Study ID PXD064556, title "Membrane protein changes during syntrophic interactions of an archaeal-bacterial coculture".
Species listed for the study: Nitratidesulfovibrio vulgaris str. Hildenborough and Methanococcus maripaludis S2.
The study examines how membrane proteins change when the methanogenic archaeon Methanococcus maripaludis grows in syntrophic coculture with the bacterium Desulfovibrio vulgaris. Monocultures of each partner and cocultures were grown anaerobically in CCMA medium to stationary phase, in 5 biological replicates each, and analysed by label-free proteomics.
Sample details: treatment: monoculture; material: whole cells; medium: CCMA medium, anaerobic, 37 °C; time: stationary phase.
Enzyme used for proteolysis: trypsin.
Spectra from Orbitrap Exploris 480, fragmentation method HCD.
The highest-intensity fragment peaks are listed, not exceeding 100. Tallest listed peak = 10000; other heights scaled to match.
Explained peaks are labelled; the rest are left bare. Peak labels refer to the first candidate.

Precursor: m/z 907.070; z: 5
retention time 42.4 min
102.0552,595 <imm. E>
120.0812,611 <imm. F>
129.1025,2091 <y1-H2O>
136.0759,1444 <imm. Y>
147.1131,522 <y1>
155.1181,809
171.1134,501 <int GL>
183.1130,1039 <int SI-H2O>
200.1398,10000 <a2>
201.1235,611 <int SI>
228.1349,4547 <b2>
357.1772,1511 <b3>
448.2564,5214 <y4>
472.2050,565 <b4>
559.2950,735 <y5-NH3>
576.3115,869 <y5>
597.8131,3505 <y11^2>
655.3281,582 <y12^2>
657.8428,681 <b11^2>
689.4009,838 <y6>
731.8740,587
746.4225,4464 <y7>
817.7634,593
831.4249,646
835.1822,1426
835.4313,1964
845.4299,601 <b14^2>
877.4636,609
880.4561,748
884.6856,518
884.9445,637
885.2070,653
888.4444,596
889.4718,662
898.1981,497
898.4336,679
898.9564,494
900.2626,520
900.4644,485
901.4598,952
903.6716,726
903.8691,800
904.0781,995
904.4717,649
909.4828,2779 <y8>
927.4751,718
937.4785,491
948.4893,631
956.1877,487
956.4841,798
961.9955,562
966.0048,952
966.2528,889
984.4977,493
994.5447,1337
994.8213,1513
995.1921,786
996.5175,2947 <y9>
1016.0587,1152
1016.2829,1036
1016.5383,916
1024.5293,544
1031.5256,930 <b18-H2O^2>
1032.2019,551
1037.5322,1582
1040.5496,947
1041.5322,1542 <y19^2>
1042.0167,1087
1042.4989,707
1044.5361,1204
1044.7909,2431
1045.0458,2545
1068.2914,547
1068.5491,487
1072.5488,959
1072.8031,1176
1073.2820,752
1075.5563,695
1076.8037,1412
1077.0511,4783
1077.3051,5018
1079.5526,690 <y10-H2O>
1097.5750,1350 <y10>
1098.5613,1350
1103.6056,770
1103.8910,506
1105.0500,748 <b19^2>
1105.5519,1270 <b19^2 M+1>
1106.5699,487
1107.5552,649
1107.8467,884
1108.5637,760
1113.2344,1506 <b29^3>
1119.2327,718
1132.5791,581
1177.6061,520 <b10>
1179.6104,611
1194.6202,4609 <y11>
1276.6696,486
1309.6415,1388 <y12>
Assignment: NLEDSIYTKLHFLDGYGLEKISLEKESVDPTSYGIQPGFK (fairly high)
Modified residues: none
Theoretical neutral mass: 4530.2846 Da
Explained intensity: 49%
Organism: Methanococcus maripaludis
Neutral mass: 4530.314 Da
Order not fixed by the main ion series: N1-L2, S5-L10, F12-D14, G15-E19, K20-I21, S22-V28, P37-F39